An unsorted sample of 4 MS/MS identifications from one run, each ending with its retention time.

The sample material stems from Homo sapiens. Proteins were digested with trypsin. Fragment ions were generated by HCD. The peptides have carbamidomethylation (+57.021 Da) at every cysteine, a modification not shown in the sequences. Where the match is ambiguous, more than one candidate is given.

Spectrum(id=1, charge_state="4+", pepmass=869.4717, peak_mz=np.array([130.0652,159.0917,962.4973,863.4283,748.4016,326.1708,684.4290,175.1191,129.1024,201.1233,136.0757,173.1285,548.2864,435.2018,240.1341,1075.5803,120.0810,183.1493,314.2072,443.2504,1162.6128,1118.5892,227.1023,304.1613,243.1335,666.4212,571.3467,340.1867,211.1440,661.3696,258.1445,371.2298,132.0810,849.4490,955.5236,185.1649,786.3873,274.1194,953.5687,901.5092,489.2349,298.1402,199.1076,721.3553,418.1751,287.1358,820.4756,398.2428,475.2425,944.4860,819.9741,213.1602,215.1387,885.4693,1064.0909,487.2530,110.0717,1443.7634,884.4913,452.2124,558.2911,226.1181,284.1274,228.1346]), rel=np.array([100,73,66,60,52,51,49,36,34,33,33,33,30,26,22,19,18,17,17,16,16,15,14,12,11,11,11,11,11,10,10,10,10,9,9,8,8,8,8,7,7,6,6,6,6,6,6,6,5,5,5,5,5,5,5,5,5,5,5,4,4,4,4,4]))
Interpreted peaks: 175.1191 y1 +R, 304.1613 y2 +E, 435.2018 y3 +M, 548.2864 y4 +L, 661.3696 y5 +I, 748.4016 y6 +S, 863.4283 y7 +D, 962.4973 y8 +V, 1075.5803 y9 +I, 1162.6128 y10 +S, 201.1233 b2 +SL, 314.2072 b3 +I, 443.2504 b4 +E, 571.3467 b5 +K, 684.4290 b6 +I, 953.5687 b9 +PTA, 819.9741 b15++, 901.5092 b16++ +Y, 1064.0909 b19++ +PLD, 287.1358 y2-NH3, 418.1751 y3-NH3, 944.4860 y8-H2O, 1443.7634 y25-H2O++, 666.4212 b6-H2O, 173.1285 a2, 183.1493 int(IP-CO), 185.1649 int(IV-CO), 199.1076 int(PT), 211.1440 int(IP), 213.1602 int(IV), 215.1387 int(IE-CO), 227.1023 int(PE), 240.1341 int(EK-H2O), 243.1335 int(IE), 258.1445 int(EK), 274.1194 int(WS), 326.1708 int(PLD), 340.1867 int(PEL), 371.2298 int(IEK), 398.2428 int(PTAK), 487.2530 int(PELF), 489.2349 int(YPLD), 558.2911 int(PELFA), 721.3553 int(PELFAY), 120.0810 immonium F, 136.0757 immonium Y, 159.0917 immonium W, 820.4756 b15++ 13C
What it could be:
- SLIEKIPTAKPELFAYPLDWSIVDSILMER (99%)
RT (min): 231.5

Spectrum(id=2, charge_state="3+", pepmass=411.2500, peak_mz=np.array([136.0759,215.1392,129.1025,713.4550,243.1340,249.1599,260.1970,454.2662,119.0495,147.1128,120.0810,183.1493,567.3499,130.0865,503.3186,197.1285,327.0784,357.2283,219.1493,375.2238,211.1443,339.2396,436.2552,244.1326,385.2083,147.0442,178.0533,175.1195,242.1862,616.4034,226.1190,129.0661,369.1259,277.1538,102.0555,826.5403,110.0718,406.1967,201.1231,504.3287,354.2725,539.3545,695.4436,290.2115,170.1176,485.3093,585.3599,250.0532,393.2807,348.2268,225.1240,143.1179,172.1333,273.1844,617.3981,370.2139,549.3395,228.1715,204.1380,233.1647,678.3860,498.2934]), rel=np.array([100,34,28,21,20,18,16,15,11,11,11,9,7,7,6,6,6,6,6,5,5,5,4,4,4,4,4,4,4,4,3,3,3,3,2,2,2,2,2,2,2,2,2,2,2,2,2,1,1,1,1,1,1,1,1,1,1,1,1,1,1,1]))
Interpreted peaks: 147.1128 y1 +K, 260.1970 y2 +L, 375.2238 y3 +D, 503.3186 y4 +K, 616.4034 y5 +L, 713.4550 y6 +P, 357.2283 y6++, 826.5403 y7 +I, 277.1538 b2 +YL, 406.1967 b3 +E, 129.1025 y1-H2O, 130.0865 y1-NH3, 242.1862 y2-H2O, 485.3093 y4-H2O, 695.4436 y6-H2O, 348.2268 y6-H2O++, 249.1599 a2, 183.1493 int(IP-CO), 211.1443 int(IP), 215.1392 int(LE-CO), 225.1240 int(LE-H2O), 243.1340 int(LE), 339.2396 int(PLK), 454.2662 int(PLKD), 567.3499 int(PLKDL), 102.0555 immonium E, 136.0759 immonium Y
What it could be:
- YLEIPLKDLK (99%)
RT (min): 98.5

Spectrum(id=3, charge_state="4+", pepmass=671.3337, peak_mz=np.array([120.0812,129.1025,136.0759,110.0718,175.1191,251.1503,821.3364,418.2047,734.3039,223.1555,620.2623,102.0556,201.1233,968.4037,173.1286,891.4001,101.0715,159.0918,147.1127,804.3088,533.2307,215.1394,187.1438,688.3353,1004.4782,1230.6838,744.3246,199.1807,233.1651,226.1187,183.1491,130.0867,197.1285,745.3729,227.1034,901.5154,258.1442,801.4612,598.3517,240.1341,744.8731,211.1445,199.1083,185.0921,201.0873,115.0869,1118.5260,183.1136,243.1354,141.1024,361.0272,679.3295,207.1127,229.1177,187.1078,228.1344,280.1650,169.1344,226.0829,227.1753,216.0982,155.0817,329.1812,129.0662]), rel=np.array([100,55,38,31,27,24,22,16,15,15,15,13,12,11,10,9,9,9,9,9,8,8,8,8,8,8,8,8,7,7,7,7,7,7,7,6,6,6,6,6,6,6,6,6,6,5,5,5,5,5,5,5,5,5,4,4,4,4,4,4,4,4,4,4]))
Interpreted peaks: 175.1191 y1 +R, 418.2047 y3 +NE, 533.2307 y4 +D, 620.2623 y5 +S, 734.3039 y6 +N, 821.3364 y7 +S, 968.4037 y8 +F, 251.1503 b2 +HL, 744.3246 b6, 891.4001 b7 +F, 1004.4782 b8 +I, 1118.5260 b9 +N, 688.3353 b11++ +KE, 744.8731 b12++ +L, 804.3088 y7-NH3, 679.3295 b11-H2O++, 223.1555 a2, 187.1438 int(LT-CO), 197.1285 int(LT-H2O), 199.1807 int(LI-CO), 215.1394 int(LT), 227.1753 int(LI), 228.1344 int(IN), 240.1341 int(KE-H2O), 243.1354 int(EL), 258.1442 int(KE), 102.0556 immonium E, 110.0718 immonium H, 120.0812 immonium F, 136.0759 immonium Y, 745.3729 b12++ 13C
What it could be:
- HLTYNDFINKELILFSNSDNER (99%)
RT (min): 180.6

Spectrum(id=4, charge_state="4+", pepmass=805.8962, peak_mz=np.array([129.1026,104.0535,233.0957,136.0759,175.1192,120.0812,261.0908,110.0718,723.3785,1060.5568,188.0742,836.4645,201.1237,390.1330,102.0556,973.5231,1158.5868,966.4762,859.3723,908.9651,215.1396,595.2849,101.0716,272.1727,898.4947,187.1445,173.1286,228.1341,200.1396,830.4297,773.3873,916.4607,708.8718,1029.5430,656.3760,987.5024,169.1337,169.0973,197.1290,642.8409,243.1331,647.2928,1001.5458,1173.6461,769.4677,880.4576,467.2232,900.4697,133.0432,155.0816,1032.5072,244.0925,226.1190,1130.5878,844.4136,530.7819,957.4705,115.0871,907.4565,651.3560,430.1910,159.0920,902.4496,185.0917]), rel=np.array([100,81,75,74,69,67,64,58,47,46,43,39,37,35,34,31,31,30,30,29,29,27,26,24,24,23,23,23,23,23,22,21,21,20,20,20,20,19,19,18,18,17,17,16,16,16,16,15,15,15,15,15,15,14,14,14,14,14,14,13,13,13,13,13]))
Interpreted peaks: 175.1192 y1 +R, 467.2232 y3 +YE, 595.2849 y4 +Q, 723.3785 y5 +K, 836.4645 y6 +L, 973.5231 y7 +H, 1060.5568 y8 +S, 530.7819 y8++, 1173.6461 y9 +L, 651.3560 y10++ +Q, 708.8718 y11++ +D, 773.3873 y12++ +E, 880.4576 y14++ +TL, 908.9651 y15++ +G, 966.4762 y16++ +N[Deamidated], 987.5024 y25+++, 261.0908 b2 +ME, 390.1330 b3 +E, 916.4607 b8, 1029.5430 b9 +I, 1158.5868 b10 +E, 642.8409 y10-NH3++, 957.4705 y16-H2O++, 233.0957 a2, 1001.5458 a9, 1130.5878 a10, 173.1286 int(IS-CO), 187.1445 int(TL-CO), 197.1290 int(TL-H2O), 201.1237 int(IS), 215.1396 int(TL), 243.1331 int(EI), 244.0925 int(DQ), 101.0716 immonium Q, 102.0556 immonium E, 104.0535 immonium M, 110.0718 immonium H, 136.0759 immonium Y
What it could be:
- MEEIGRISIEMN[Deamidated]GTLEDQLSHLKQYER (99%)
RT (min): 177.6